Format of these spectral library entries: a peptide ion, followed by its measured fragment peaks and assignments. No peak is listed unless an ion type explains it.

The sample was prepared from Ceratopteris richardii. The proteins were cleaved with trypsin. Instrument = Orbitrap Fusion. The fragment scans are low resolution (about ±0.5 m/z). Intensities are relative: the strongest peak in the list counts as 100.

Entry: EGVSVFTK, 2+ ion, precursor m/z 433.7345
147.07	5	y1
248.18	4	y2
267.99	6	b3-H2O
286.15	3	b3
395.21	46	y3
396.21	11	y3 isotope
424.71	100	precursor-H2O++
454.25	13	b5-H2O
455.11	2	b5-H2O isotope
494.20	8	y4
495.34	3	y4 isotope
581.28	15	y5
582.24	4	y5 isotope
601.29	6	b6-H2O
602.21	2	b6-H2O isotope
619.35	2	b6
702.25	10	b7-H2O
703.40	4	b7-H2O isotope
Reliability: 98%

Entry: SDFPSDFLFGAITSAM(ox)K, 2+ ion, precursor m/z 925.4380
553.26	14	y5
666.38	9	y6
751.08	100	y14++
794.45	23	y8
824.56	30	y15++
882.02	6	y16++
916.57	10	precursor-H2O++
941.53	26	y9
942.35	20	y9 isotope
1054.71	10	y10
1055.55	6	y10 isotope
1056.48	22	b9
1057.32	12	b9 isotope
1184.59	14	b11
1185.52	10	b11 isotope
1297.52	10	b12
1298.35	8	b12 isotope
1398.58	6	b13
1500.88	8	y14
Reliability: 99%

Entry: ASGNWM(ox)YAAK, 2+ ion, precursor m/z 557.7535
218.10	8	y2
330.23	8	b4
393.32	30	y6++
452.30	15	y4
478.66	30	y8++
548.55	100	precursor-H2O++
599.30	23	y5
600.18	7	y5 isotope
785.20	24	y6
786.15	15	y6 isotope
809.25	5	b7-NH3
956.49	24	y8
957.62	7	y8 isotope
968.38	6	b9
Reliability: 99%

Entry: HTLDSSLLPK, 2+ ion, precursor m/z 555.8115
239.18	3	b2
244.10	5	y2
467.29	2	b4
546.96	100	precursor-H2O++
644.31	3	y6
645.25	1	y6 isotope
849.37	6	b8-H2O
850.33	2	b8-H2O isotope
867.38	8	b8
868.39	4	b8 isotope
872.48	9	y8
873.38	4	y8 isotope
973.46	5	y9
974.49	3	y9 isotope
Reliability: 99%